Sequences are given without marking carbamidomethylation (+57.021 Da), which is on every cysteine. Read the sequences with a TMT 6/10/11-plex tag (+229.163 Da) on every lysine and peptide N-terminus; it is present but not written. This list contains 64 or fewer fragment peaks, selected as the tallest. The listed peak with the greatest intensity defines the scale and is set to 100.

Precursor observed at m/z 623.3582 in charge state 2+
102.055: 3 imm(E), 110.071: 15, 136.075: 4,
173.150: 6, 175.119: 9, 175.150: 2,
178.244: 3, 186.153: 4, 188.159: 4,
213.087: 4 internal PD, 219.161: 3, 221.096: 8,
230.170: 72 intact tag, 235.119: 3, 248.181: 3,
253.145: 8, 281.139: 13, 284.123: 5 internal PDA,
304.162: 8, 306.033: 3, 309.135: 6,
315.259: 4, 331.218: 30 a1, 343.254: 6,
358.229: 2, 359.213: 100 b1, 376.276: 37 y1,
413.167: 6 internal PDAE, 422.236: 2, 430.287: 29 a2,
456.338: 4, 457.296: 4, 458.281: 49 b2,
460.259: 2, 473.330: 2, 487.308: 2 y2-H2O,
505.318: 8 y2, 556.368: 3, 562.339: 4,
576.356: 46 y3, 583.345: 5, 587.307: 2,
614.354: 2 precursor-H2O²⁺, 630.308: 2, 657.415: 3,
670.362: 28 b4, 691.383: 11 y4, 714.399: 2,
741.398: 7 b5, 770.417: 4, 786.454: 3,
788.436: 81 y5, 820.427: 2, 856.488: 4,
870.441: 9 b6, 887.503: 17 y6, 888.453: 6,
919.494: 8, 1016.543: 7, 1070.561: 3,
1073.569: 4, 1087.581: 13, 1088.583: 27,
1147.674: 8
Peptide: EVPDAEK
Estimated confidence: near certain
Modified residues: only the fixed ones
Theoretical neutral mass: 1244.7018 Da
Share of listed intensity explained: 70%
Protein match: Interferon-induced protein with tetratricopeptide repeats 3 (IFIT3, O14879)
Observed mass: 1244.702 Da

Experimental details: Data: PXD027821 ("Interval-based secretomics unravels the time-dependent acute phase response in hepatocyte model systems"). In terms of species, the sample is from Homo sapiens. Recorded for this sample: material: secretome (cell culture supernatant). Proteolysis: trypsin. Acquired on Q Exactive.